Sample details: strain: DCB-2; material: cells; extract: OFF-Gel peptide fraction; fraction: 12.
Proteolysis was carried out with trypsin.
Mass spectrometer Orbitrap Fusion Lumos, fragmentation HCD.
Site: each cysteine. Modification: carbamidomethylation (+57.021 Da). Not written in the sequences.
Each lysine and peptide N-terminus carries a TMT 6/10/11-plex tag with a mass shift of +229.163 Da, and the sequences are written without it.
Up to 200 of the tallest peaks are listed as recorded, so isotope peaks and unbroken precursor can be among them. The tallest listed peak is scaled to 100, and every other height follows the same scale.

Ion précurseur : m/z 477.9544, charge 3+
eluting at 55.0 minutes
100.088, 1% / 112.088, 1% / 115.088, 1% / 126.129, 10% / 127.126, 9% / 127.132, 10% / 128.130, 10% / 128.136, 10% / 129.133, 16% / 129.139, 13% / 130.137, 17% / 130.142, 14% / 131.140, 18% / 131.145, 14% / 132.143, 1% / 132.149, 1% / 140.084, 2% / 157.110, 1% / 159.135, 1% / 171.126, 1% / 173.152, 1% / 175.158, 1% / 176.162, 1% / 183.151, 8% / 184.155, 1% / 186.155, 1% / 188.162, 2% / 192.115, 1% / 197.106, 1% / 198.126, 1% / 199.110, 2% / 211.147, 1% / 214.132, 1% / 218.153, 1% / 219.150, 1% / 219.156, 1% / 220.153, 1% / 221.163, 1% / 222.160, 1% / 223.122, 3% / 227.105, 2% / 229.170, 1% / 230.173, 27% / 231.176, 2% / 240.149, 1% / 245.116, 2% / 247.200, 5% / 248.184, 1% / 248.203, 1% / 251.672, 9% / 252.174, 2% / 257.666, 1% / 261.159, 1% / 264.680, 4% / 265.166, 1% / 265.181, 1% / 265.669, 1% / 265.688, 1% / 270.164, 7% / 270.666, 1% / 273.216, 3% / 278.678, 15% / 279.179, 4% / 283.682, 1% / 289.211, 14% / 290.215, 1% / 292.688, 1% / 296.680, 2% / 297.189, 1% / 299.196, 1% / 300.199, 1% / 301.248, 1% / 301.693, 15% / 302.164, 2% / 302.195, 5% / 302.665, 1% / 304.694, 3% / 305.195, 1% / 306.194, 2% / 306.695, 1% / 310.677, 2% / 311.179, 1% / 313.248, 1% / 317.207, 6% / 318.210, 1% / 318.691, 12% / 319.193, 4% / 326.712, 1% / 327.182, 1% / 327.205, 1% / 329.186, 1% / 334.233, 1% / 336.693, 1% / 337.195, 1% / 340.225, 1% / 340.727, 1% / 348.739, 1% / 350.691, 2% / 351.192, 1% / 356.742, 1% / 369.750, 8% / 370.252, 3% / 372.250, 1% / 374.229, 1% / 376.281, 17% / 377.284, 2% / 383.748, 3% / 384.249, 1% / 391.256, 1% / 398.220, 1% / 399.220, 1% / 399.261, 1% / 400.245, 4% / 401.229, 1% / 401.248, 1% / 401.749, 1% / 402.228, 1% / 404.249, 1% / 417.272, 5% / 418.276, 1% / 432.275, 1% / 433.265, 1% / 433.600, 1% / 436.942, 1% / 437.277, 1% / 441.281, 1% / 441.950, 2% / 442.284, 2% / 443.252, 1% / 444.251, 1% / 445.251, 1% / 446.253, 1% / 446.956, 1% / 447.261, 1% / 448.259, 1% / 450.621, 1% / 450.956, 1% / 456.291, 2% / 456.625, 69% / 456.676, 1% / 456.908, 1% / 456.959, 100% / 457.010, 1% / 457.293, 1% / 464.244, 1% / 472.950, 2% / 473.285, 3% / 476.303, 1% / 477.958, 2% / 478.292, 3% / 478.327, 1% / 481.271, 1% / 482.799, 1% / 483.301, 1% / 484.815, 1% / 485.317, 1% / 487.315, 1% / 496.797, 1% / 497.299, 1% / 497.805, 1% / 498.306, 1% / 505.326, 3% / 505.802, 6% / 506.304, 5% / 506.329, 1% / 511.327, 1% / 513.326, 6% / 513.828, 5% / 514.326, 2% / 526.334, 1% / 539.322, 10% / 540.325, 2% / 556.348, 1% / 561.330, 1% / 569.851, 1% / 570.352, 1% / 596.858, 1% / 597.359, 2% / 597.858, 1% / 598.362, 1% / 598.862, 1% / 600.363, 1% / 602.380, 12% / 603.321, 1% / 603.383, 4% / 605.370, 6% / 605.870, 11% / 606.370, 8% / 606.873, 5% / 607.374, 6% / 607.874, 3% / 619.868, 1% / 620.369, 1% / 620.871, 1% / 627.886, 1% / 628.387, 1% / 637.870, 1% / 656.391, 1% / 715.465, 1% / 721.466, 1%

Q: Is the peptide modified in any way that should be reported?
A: Modified: yes (oxidation on M2).

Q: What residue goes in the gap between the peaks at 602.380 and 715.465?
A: The difference is 113.085, which corresponds to leucine or isoleucine (L/I), residue mass 113.084.

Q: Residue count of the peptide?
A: Peptide length = 8 residues.

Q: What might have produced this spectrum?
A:
  SM[+15.9949]RPLPEK 0.99

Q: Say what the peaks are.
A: 112.09 -> Imm-R-NH3 | 126.13 -> tag reporter | 127.13 -> tag reporter | 127.13 -> tag reporter | 128.13 -> tag reporter | 128.14 -> tag reporter | 129.13 -> tag reporter | 129.14 -> tag reporter | 130.14 -> tag reporter | 130.14 -> tag reporter | 131.14 -> tag reporter | 131.15 -> tag reporter | 132.14 -> tag reporter isotope | 132.15 -> tag reporter isotope | 230.17 -> whole tag | 231.18 -> whole tag isotope | 289.21 -> a1 | 290.22 -> a1 isotope | 292.69 -> y3-H2O++ | 301.69 -> y3++ | 302.16 -> b3-NH3++ | 302.20 -> y3++ isotope | 302.67 -> b3-NH3++ isotope | 310.68 -> b3++ | 311.18 -> b3++ isotope | 317.21 -> b1 | 318.21 -> b1 isotope | 350.69 -> b4-NH3++ | 351.19 -> b4-NH3++ isotope | 376.28 -> y1 | 377.28 -> y1 isotope | 400.25 -> b2-CH4SO | 401.25 -> b2-CH4SO isotope | 456.63 -> prec-CH4SO+++ | 456.96 -> prec-CH4SO+++ isotope | 457.29 -> prec-CH4SO+++ 2nd isotope | 464.24 -> b2 | 476.30 -> y6-NH3++ | 477.96 -> prec+++ | 478.29 -> prec+++ isotope | 484.82 -> y6++ | 485.32 -> y6++ isotope | 487.32 -> y2-H2O | 505.33 -> y2 | 506.33 -> y2 isotope | 556.35 -> b3-CH4SO | 602.38 -> y3 | 603.32 -> b3-NH3 | 603.38 -> y3 isotope | 715.47 -> y4

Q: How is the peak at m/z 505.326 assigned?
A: The ion y2 accounts for m/z 505.326: the last 2 residues (EK), charge 1+.